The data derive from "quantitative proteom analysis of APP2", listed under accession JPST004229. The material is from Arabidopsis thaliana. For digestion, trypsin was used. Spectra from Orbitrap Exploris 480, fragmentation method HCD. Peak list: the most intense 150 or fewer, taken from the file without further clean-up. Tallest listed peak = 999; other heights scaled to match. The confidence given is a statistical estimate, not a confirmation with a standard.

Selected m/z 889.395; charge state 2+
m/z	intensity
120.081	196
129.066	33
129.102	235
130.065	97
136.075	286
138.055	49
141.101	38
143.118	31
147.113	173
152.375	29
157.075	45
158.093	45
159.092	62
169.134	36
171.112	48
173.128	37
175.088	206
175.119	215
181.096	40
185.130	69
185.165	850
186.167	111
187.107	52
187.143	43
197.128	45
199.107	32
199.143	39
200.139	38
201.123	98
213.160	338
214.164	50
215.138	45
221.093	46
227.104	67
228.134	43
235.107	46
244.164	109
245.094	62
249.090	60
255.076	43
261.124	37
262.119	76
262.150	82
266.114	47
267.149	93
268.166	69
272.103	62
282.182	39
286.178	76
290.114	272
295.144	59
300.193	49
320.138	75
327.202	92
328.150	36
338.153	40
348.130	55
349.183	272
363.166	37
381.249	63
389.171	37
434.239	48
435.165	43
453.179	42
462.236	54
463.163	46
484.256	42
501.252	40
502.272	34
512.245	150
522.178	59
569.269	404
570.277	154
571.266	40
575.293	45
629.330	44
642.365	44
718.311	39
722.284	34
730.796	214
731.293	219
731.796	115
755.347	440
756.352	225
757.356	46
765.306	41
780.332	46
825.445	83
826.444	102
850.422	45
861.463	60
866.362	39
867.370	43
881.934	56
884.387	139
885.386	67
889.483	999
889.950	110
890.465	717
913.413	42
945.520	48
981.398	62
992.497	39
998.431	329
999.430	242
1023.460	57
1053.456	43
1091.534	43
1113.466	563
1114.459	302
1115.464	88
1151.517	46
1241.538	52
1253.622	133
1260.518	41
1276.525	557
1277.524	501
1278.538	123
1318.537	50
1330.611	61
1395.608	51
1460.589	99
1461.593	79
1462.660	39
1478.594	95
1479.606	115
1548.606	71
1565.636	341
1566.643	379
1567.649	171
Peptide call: LVSW[Oxidation]YDNEWGYSSR, 0.90
PTMs: oxidation on W4
Chemical formula: C81H108N20O26
Share of listed intensity explained: 57%
Bonds covered: 12 of 13
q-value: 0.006
Measured neutral mass: 1776.775 Da
Ions assigned: immonium Y = 136.075 | y1-NH3 = 158.093 | immonium W = 159.092 | y1 = 175.119 | a2 = 185.165 | a2+i = 186.167 | internal-VS = 187.107 | b2 = 213.160 | b2+i = 214.164 | internal-GY = 221.093 | internal-SW[Oxidation]-CO = 262.119 | y2 = 262.150 | internal-SW[Oxidation]-H2O = 272.103 | b3-H2O = 282.182 | internal-SW[Oxidation] = 290.114 | b3 = 300.193 | y3 = 349.183 | internal-SW[Oxidation]Y-H2O = 435.165 | internal-SW[Oxidation]Y = 453.179 | b4-H2O = 484.256 | b4 = 502.272 | y4 = 512.245 | y5 = 569.269 | y5+i = 570.277 | y11-H2O²⁺ = 730.796 | y11-NH3²⁺ = 731.293 | y11-NH3²⁺+i = 731.796 | y6 = 755.347 | y6+i = 756.352 | y6+2i = 757.356 | y7-NH3 = 867.370 | y7 = 884.387 | y7+i = 885.386 | y8-NH3 = 981.398 | y8 = 998.431 | y8+i = 999.430 | y9 = 1113.466 | y10 = 1276.525 | y10+i = 1277.524 | y10+2i = 1278.538 | y11-H2O = 1460.589 | y11-H2O+i = 1461.593 | y11 = 1478.594 | y11+i = 1479.606 | y12-NH3 = 1548.606 | y12 = 1565.636 | y12+i = 1566.643 | y12+2i = 1567.649